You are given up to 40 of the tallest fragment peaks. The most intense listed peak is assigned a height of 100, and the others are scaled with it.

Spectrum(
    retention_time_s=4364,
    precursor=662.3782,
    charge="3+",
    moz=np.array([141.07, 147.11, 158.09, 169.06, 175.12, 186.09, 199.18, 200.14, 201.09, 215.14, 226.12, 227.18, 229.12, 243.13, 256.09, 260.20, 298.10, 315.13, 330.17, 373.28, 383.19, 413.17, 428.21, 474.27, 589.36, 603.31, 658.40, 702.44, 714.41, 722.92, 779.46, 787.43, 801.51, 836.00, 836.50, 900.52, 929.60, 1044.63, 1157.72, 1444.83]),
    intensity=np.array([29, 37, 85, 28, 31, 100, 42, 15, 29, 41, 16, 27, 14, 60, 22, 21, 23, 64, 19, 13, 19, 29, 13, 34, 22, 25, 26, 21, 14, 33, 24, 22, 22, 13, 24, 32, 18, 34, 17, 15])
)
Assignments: 186.09 b2; 158.09 a2; 315.13 b3; 243.13 internal EL; 199.18 internal LI-CO; 215.14 internal IT; 147.11 y1; 1044.63 y9; 722.92 y13²⁺; 900.52 y16²⁺; 201.09 internal AE; 169.06 b2-NH3; 227.18 internal LI; 658.40 y12²⁺; 836.50 y15²⁺ M+1; 779.46 y14²⁺; 298.10 b3-NH3; 589.36 y5; 801.51 y7; 260.20 y2; 702.44 y6; 330.17 internal IES; 929.60 y8; 1157.72 y10; 1444.83 y13; 714.41 y13-NH3²⁺; 229.12 internal ID; 428.21 b4; 373.28 y3; 836.00 y15²⁺
Peptide matches: {"NAELIESAIDKVITDLLK": "very strong"}
Chemical formula: C88H153N21O30 | Theoretical neutral mass: 1984.1092 Da | Precursor mass error: +1.8 ppm | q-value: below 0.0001 | Protein: Zn-dependent peptidase (VSAL_I2979, B6EGU7) | Location: 817-834 | Residues the ladder does not order: N1-A2, S7-A8, T14-D15

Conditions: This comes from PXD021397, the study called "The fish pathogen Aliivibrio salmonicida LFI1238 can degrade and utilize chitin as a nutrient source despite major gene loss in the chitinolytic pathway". The sample derives from Aliivibrio salmonicida LFI1238. Digested with trypsin. Spectra from Q Exactive, fragmentation method HCD.